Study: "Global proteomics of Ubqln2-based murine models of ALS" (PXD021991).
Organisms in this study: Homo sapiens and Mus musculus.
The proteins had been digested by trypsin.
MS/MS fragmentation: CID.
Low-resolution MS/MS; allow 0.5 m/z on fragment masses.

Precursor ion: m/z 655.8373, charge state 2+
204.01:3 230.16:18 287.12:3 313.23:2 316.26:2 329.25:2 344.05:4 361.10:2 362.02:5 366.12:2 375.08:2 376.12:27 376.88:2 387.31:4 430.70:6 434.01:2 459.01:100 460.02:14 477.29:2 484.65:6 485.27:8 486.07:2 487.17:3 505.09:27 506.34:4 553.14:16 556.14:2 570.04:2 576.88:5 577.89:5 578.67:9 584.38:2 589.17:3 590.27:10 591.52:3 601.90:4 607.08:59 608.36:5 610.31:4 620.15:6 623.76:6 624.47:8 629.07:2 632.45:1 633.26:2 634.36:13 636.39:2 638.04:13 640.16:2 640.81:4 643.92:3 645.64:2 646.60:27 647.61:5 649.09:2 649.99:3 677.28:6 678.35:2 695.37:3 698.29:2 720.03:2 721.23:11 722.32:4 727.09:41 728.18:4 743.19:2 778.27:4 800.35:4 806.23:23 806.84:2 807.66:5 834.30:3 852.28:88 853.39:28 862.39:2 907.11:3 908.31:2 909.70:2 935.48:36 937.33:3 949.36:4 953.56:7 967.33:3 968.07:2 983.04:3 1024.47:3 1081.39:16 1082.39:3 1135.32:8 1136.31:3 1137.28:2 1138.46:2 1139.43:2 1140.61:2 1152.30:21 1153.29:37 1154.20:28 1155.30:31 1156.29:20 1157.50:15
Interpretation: [+229.1629]-GGDMSEEK[+229.1629]
Certainty: almost certain
Competing matches: n/a
Formula: C48[13C]8H93N11[15N]2O20S
Intensity explained: 45%
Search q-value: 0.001
Protein: Thioredoxin-related transmembrane protein 2 (Tmx2, Q9D710)
Location: 270-277
Order taken from the database: none
Fragment annotation:
mz,ion
459.01,b3
852.28,y5
935.48,b7
853.39,y5 isotope
376.12,y1
646.60,p-H2O++
505.09,y2
806.23,b6
460.02,b3 isotope
634.36,y3
721.23,y4
590.27,b4
677.28,b5
722.32,y4 isotope
344.05,b2
949.36,y6-H2O
487.17,y2-H2O
834.30,y5-H2O
287.12,b1
967.33,y6
1024.47,y7
678.35,b5 isotope